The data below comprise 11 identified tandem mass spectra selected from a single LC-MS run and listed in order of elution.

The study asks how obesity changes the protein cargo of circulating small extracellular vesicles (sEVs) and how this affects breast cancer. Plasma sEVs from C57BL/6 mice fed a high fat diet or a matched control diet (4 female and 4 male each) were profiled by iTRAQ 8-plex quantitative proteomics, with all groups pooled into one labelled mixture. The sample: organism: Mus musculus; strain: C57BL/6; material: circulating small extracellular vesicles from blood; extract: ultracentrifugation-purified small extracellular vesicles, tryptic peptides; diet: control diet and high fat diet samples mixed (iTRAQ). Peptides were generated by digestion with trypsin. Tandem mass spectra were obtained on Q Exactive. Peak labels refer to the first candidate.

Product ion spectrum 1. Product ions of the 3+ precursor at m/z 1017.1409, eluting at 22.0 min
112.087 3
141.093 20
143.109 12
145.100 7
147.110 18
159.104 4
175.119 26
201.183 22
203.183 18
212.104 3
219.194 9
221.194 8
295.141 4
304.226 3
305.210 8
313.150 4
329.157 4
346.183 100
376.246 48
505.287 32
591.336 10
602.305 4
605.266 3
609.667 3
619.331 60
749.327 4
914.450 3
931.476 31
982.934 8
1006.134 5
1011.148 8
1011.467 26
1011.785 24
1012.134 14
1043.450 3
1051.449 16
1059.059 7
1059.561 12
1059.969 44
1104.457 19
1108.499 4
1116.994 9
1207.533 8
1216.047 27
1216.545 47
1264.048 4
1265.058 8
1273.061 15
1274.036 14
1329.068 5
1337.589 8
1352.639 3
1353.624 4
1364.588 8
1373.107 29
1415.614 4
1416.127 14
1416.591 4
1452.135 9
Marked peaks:
  112.087 immonium R-NH3
  175.119 y1
  212.104 internal NP
  295.141 internal NPT-H2O
  305.210 tag ion
  313.150 internal NPT
  329.157 y3-NH3
  346.183 y3
  376.246 b1
  505.287 b2
  591.336 a3
  602.305 b3-NH3
  605.266 y6
  619.331 b3
  749.327 y8
  914.450 b6-NH3
  931.476 b6
  982.934 y20 2+
  1011.148 p-H2O 3+
  1011.467 p-NH3 3+
  1051.449 y22-NH3 2+
  1059.969 y22 2+
  1104.457 y12
  1108.499 y23-NH3 2+
  1116.994 y23 2+
  1207.533 y25-NH3 2+
  1216.047 y25 2+
  1216.545 y25 2+ M+1
  1264.048 y26-H2O 2+
  1273.061 y26 2+
  1329.068 y27-NH3 2+
  1337.589 y27 2+
  1352.639 b25 2+
Proposed sequence: (itraq8)-AENPTNPGPGGSGYWRPGNSGSGSDGNR [fairly confident]

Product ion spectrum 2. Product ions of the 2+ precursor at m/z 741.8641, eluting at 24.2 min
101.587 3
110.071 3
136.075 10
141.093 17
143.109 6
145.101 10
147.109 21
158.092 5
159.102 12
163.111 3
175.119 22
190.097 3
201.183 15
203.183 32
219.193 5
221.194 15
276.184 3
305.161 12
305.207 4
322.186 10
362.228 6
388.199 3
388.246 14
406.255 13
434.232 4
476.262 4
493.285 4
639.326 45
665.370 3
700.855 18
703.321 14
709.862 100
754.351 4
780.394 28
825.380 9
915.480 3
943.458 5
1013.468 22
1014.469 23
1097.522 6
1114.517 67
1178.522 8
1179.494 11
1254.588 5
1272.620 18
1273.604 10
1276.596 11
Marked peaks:
  136.075 immonium Y
  158.092 y1-NH3
  175.119 y1
  305.161 y2-NH3
  305.207 tag ion
  322.186 y2
  406.255 b1
  493.285 b2
  665.370 b4
  703.321 y5
  709.862 p-CH4SO 2+
  780.394 b5
  825.380 y7-CH4SO
  943.458 b6
Proposed sequence: (itraq8)-TSTADYAM(ox)FR [confident]

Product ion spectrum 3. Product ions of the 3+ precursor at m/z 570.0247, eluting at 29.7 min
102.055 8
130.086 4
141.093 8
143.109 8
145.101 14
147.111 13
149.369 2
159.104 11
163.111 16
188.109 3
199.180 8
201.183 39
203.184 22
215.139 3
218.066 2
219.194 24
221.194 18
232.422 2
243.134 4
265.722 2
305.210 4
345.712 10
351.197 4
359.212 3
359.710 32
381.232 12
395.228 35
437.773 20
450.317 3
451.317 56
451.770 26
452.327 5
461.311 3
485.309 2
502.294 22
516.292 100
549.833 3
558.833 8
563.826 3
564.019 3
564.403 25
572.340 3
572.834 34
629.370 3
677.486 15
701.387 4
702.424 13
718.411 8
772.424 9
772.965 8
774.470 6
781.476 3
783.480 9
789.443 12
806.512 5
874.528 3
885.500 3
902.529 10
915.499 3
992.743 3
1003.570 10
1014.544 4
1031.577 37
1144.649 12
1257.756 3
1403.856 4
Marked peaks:
  102.055 immonium E
  215.139 internal LE-CO
  243.134 internal LE
  305.210 tag ion
  351.197 b3-NH3 2+
  359.710 b3 2+
  395.228 b4 2+
  451.317 y1
  451.770 b5 2+
  461.311 b1
  516.292 b6 2+
  563.826 b7-H2O 2+
  564.019 p-H2O 3+
  564.403 y2
  572.340 b2-NH3
  572.834 b7 2+
  629.370 b8 2+
  677.486 y3
  701.387 b3-NH3
  718.411 b3
  772.424 b4-NH3
  789.443 b4
  885.500 b5-NH3
  902.529 b5
  1014.544 b6-NH3
  1031.577 b6
  1144.649 b7
  1257.756 b8
Proposed sequence: (itraq8)-RQEALELIK(itraq8) [confident]

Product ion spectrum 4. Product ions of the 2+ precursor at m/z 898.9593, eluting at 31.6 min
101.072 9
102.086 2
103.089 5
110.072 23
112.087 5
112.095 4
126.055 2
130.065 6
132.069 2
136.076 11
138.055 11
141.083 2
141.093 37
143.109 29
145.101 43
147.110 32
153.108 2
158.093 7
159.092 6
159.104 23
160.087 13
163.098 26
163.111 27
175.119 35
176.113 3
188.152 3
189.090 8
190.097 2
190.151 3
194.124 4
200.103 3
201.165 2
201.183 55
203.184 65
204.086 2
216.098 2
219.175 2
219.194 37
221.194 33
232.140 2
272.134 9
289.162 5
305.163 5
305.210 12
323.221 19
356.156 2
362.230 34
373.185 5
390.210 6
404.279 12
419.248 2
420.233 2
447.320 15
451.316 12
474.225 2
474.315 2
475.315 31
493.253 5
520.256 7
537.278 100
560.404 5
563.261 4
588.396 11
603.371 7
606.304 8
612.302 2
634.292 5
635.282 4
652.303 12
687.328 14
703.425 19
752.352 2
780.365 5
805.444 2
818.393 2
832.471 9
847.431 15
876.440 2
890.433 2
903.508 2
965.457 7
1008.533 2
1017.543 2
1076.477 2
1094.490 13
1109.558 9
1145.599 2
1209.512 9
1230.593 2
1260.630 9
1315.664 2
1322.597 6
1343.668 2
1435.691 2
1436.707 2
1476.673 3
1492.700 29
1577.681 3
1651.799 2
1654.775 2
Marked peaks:
  101.072 immonium Q
  112.087 immonium R-NH3
  158.093 y1-NH3
  175.119 y1
  272.134 y2-NH3
  289.162 y2
  305.210 tag ion
  362.230 b1
  373.185 y3-NH3
  390.210 y3
  447.320 a2
  474.225 y8-H2O 2+
  475.315 b2
  520.256 y4-NH3
  537.278 y4
  560.404 a3
  588.396 b3
  634.292 y5-H2O
  635.282 y5-NH3
  652.303 y5
  703.425 b4
  780.365 y6
  832.471 b5
  890.433 p-NH3 2+
  903.508 b6
  965.457 y8
  1017.543 b7
  1076.477 y9-H2O
  1094.490 y9
  1145.599 b8
  1209.512 y10
  1260.630 b9
  1322.597 y11
  1435.691 y12
Proposed sequence: (itraq8)-GLIDEANQDFTNR [confident]

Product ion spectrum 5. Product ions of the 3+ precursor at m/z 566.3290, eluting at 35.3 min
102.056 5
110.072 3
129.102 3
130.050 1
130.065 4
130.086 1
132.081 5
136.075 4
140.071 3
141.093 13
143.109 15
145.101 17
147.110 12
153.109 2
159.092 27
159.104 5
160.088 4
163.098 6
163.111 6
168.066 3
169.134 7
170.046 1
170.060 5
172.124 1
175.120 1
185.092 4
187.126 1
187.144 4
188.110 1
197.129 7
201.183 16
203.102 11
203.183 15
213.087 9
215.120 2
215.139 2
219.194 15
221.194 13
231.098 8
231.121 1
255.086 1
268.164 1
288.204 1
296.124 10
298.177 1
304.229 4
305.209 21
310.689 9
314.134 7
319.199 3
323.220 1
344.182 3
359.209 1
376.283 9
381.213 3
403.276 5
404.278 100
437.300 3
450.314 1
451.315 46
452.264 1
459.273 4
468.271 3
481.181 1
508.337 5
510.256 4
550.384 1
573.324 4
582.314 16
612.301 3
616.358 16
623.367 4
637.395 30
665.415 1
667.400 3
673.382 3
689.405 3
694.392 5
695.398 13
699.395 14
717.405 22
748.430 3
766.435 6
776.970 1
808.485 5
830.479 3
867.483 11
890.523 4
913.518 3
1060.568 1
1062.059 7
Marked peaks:
  102.056 immonium E
  159.092 immonium W
  185.092 internal PD-CO
  187.144 internal TI-CO
  197.129 internal TI-H2O
  203.102 internal TE-CO
  213.087 internal PD
  215.139 internal TI
  231.098 internal TE
  296.124 internal PDT-H2O
  305.209 tag ion
  310.689 y2-NH3 2+
  314.134 internal PDT
  319.199 y2 2+
  344.182 internal ITE
  376.283 a1
  404.278 b1
  451.315 y1
  616.358 b3
  637.395 y2
  689.405 a4
  699.395 b4-H2O
  717.405 b4
  748.430 y3-H2O
  766.435 y3
  830.479 b5
  867.483 y4
  913.518 b6-H2O
  1060.568 b7
Proposed sequence: (itraq8)-VPDTITEWK(itraq8) [confident]
Another precursor seems to contribute: (itraq8)-YNILPVADGK(itraq8)/3 at m/z 566.67, with y2 508.337, b2 582.314, y3 623.367, b3 695.398, b4 808.485, y6 890.523

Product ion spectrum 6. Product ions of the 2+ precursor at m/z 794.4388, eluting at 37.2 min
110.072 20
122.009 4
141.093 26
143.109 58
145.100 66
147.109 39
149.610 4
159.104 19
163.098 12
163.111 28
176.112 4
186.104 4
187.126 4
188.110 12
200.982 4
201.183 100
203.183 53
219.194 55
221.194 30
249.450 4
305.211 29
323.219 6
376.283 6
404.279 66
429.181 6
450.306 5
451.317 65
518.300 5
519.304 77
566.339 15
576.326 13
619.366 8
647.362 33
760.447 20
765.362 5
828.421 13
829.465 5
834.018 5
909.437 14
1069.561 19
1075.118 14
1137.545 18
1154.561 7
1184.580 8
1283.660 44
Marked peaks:
  305.211 tag ion
  376.283 a1
  404.279 b1
  451.317 y1
  519.304 b2
  566.339 y2
  576.326 b3
  619.366 a4
  647.362 b4
  760.447 b5
  828.421 y4
  909.437 b6
  1069.561 y7
  1137.545 b8
  1184.580 y8
Proposed sequence: [+304.2054]-VDGALC[+45.9877]LDK[+304.2054] [fairly confident]

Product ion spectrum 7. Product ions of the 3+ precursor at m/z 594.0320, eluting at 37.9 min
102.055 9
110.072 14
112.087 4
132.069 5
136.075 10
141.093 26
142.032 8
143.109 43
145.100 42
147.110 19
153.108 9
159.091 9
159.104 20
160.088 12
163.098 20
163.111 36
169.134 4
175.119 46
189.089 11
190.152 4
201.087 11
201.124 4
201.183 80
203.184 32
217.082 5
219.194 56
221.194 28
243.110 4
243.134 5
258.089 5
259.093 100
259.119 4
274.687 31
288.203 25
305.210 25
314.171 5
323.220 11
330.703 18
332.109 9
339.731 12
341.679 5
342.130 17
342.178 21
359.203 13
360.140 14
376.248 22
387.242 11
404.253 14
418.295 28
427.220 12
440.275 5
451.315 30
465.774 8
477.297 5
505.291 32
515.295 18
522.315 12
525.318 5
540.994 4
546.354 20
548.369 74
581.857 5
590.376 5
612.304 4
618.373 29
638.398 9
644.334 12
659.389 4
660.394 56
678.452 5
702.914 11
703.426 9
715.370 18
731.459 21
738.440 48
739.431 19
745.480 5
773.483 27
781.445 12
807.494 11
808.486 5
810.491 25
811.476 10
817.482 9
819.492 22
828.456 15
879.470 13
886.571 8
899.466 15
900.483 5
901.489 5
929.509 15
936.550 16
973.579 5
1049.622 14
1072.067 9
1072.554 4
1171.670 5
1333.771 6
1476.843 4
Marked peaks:
  102.055 immonium E
  112.087 immonium R-NH3
  175.119 y1
  305.210 tag ion
  339.731 y3 2+
  376.248 b1
  404.253 y4 2+
  477.297 a2
  505.291 b2
  525.318 y6 2+
  581.857 y7 2+
  590.376 a3
  618.373 b3
  638.398 y8 2+
  678.452 y3
  702.914 y9 2+
  731.459 b4
  807.494 y4
  936.550 y5
  973.579 b6
  1049.622 y6
Proposed sequence: (itraq8)-AELLLEEAK(itraq8)R [confident]

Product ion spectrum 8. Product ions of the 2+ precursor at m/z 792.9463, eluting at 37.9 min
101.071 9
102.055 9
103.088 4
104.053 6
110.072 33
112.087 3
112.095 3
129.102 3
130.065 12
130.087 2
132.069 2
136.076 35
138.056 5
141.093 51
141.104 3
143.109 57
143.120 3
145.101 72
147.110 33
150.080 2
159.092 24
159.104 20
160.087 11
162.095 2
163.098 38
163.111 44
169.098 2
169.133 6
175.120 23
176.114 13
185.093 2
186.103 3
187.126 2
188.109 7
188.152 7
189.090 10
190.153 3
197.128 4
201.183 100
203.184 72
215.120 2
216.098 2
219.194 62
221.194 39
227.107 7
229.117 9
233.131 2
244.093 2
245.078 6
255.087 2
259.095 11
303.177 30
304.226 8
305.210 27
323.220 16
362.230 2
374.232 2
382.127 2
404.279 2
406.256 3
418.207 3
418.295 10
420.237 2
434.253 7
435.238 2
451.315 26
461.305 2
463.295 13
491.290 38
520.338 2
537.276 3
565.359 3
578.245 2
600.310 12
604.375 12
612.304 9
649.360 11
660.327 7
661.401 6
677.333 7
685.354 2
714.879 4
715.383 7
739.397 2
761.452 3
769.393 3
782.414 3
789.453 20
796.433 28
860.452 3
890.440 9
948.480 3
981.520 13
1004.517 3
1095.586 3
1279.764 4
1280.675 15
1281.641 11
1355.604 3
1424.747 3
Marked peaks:
  101.071 immonium Q
  159.092 immonium W
  305.210 tag ion
  451.315 y1
  463.295 a1
  491.290 b1
  600.310 y2
  604.375 b2
  661.401 b3
  789.453 b4
  796.433 y4
  981.520 y6
Proposed sequence: [+304.2054]-WIGQPVC[+45.9877]K[+304.2054] [fairly confident]

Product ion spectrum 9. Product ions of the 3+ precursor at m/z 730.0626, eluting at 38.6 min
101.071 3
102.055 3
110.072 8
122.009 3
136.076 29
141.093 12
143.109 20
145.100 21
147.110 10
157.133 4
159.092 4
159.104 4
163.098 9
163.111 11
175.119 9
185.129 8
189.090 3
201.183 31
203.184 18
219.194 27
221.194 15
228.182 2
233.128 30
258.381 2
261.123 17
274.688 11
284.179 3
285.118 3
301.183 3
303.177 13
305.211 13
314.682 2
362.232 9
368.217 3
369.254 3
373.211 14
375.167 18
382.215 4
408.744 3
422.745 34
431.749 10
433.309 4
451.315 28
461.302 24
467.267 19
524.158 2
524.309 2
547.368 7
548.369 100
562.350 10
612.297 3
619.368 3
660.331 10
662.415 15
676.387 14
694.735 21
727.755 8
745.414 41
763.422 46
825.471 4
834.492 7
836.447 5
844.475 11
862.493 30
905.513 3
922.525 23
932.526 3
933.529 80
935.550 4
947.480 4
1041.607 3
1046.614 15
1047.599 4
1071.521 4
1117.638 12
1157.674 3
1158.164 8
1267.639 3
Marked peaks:
  136.076 immonium Y
  157.133 internal AI-CO
  185.129 internal AI
  233.128 internal PY-CO
  261.123 internal PY
  274.688 y2 2+
  305.211 tag ion
  362.232 b1
  375.167 internal PYN
  433.309 a2
  451.315 y1
  461.302 b2
  524.158 internal C[+45.9877]PYN
  548.369 y2
  562.350 b3
  619.368 b4
  662.415 y3
  676.387 b5
  745.414 b6-H2O
  763.422 b6
  825.471 y4
  834.492 a7
  844.475 b7-H2O
  862.493 b7
  905.513 y5-NH3
  922.525 y5
  933.529 b8
  1046.614 b9
  1071.521 y6
  1117.638 b10
Proposed sequence: [+304.2054]-GVTGGSVAIAC[+45.9877]PYNPK[+304.2054] [fairly confident]

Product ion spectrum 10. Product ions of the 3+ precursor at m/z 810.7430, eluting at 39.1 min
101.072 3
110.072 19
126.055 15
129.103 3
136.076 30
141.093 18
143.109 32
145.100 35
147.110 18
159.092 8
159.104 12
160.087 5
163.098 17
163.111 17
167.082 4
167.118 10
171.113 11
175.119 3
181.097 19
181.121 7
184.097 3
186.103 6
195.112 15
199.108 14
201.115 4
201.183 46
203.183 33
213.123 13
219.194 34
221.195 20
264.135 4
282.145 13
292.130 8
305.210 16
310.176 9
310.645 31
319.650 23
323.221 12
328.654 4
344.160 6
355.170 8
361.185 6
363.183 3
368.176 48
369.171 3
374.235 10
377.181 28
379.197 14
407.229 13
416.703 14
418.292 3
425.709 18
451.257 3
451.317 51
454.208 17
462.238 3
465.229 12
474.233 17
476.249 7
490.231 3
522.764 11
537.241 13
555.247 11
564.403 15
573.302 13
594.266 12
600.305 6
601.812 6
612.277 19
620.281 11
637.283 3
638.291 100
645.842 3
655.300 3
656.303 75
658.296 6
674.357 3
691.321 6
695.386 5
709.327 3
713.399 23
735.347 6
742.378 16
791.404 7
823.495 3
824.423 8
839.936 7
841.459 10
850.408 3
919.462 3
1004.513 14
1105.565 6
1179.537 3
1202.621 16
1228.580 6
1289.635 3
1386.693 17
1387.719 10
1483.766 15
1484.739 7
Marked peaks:
  101.072 immonium Q
  136.076 immonium Y
  264.135 internal PPS-H2O
  282.145 internal PPS
  305.210 tag ion
  379.197 internal PPPS
  451.317 y1
  454.208 b1
  476.249 internal PPPPS
  490.231 internal PTYQ
  537.241 b2-H2O
  555.247 b2
  564.403 y2
  573.302 internal PPPPPS
  601.812 y7 2+
  638.291 b3-H2O
  656.303 b3
  695.386 y3-H2O
  713.399 y3
  735.347 b4-H2O
  742.378 y10 2+
  824.423 y4-NH3
  841.459 y4
  850.408 b5
  1004.513 y5
  1105.565 y6
  1202.621 y7
  1228.580 b9
  1289.635 y8
  1386.693 y9
  1483.766 y10
Proposed sequence: [+304.2054]-C[+45.9877]TTPPPPPSPTYQC[+45.9877]LK[+304.2054] [fairly confident]

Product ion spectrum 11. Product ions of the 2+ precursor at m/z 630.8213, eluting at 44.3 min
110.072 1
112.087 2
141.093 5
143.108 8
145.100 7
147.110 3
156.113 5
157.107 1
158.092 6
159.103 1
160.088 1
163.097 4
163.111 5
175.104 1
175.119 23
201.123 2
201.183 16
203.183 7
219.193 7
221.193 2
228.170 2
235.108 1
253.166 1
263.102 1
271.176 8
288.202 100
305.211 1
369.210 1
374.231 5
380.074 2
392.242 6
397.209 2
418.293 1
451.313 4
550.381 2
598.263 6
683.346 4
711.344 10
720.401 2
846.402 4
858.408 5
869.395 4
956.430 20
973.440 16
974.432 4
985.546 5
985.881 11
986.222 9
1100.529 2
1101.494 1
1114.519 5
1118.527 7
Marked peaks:
  112.087 immonium R-NH3
  157.107 y1-H2O
  158.092 y1-NH3
  175.119 y1
  235.108 internal FD-CO
  263.102 internal FD
  271.176 y2-NH3
  288.202 y2
  305.211 tag ion
  392.242 b1
  598.263 b3
  683.346 a4
  711.344 b4
  720.401 y6
  858.408 b5
  869.395 y7
  973.440 b6
Proposed sequence: [+304.2054]-SC[+45.9877]GLFDLR [fairly confident]